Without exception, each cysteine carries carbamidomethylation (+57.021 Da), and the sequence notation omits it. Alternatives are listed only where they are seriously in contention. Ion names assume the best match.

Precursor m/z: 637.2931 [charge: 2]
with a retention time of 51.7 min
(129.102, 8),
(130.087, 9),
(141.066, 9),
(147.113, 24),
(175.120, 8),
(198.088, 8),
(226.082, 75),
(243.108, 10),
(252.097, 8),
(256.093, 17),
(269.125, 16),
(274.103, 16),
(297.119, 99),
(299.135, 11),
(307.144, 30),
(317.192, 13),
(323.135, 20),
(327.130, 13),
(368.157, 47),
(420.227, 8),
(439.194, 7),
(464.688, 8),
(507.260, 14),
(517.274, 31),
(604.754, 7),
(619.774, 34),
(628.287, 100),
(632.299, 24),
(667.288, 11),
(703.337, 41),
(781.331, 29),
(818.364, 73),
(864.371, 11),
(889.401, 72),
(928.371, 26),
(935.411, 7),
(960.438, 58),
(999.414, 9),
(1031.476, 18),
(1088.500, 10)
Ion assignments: none
Candidates: no confident match
Neutral mass: 1272.572 Da

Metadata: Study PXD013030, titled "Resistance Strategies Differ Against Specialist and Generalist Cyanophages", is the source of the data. Sample details: organism: Synechococcus; treatment: cyanophage infection. The protease here was trypsin. Fragmentation was carried out by HCD, with Q Exactive as the instrument.